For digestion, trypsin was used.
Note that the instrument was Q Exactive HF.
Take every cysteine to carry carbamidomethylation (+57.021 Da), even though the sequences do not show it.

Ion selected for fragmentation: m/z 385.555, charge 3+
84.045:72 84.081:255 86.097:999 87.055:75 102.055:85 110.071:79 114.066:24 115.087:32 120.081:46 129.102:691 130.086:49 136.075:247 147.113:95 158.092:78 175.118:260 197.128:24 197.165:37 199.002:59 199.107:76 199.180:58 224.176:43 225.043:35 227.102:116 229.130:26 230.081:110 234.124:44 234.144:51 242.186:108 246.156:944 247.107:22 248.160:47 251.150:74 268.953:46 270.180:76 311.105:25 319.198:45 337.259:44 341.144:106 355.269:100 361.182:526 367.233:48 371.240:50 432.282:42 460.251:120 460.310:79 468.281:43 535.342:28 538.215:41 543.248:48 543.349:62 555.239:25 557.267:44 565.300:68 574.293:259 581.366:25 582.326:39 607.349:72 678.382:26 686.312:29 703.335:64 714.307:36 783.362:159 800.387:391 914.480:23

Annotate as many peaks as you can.
- immonium E-H2O, 84.05
- immonium K-NH3, 84.08
- immonium L/I, 86.10
- immonium N, 87.06
- immonium E, 102.06
- y1-NH3, 158.09
- y1, 175.12
- int(PE-CO), 199.11
- b2-H2O, 224.18
- int(PE), 227.10
- y2-NH3, 229.13
- b2, 242.19
- y2, 246.16
- b3-H2O, 337.26
- int(PEN), 341.14
- b3, 355.27
- y3, 361.18
- y4, 460.25
- int(KIPE), 468.28
- int(PENVD), 555.24
- y5-NH3, 557.27
- y5, 574.29
- b5, 581.37
- b6-NH3, 678.38
- y6-NH3, 686.31
- y6, 703.34
- y7-NH3, 783.36
- y7, 800.39

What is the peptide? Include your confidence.
IKIPENVDAR
Posterior probability: 0.98
Could also be: none found

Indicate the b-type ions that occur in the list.
b2, b3 and b5.

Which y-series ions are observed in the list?
y1, y2, y3, y4, y5, y6 and y7.

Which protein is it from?
Nuclear movement protein related (A0A3Q0KLF0), residues 159 to 168.

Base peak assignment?
Ion immonium L/I is the peak at m/z 86.097: the immonium ion of leucine or isoleucine.